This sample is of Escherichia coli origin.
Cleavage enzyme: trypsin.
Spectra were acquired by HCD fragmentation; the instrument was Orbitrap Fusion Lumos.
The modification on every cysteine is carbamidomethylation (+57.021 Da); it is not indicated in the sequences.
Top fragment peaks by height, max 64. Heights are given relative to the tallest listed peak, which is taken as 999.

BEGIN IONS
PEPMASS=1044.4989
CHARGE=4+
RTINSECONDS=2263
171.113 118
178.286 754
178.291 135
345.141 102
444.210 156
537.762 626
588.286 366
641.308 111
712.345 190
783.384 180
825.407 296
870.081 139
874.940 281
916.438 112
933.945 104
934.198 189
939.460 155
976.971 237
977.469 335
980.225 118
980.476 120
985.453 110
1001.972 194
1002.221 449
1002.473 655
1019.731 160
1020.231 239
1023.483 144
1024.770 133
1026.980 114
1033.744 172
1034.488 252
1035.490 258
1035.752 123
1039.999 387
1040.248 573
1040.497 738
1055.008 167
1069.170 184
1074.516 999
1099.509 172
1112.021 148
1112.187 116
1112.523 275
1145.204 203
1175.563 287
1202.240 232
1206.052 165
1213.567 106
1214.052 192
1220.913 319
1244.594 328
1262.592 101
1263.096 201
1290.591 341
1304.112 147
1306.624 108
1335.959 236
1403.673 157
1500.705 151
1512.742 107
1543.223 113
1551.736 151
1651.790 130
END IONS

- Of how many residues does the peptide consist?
  Its length is 40 residues.

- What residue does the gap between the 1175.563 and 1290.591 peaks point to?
  Gap 115.028: aspartate (D), residue mass 115.027.

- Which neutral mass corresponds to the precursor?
  4173.966 Da = 4 × (m/z − 1.00728).

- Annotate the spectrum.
  641.308 y5 | 712.345 y6 | 783.384 y7 | 977.469 y9 | 1074.516 y10 | 537.762 y10(2+) | 1175.563 y11 | 588.286 y11(2+) | 1290.591 y12 | 1403.673 y13 | 1651.790 y15 | 976.971 y18(2+) | 1034.488 y19(2+) | 1214.052 y22(2+) | 985.453 y27(3+) | 1145.204 y31(3+) | 1220.913 y34(3+) | 1244.594 y35(3+) | 1306.624 y37(3+) | 1001.972 y38(4+) | 1019.731 y39(4+) | 171.113 b2 | 444.210 b5 | 1512.742 b16 | 825.407 b17(2+) | 874.940 b18(2+) | 939.460 b19(2+) | 1112.021 b22(2+) | 1206.052 b24(2+) | 1262.592 b25(2+) | 1500.705 b29(2+) | 1304.112 b26-H2O(2+) | 1039.999 parent-H2O(4+) | 1040.248 parent-NH3(4+) | 345.141 internal ASGE | 1002.221 y38(4+) 13C | 1002.473 y38(4+) 13C2 | 1040.497 parent-NH3(4+) 13C | 1112.523 b22(2+) 13C | 1263.096 b25(2+) 13C

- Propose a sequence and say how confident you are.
  VASGEAGGITQHIGAYHVETEN[Deamidated]GMITFLDTPGHAAFTSMR (prob. 0.98)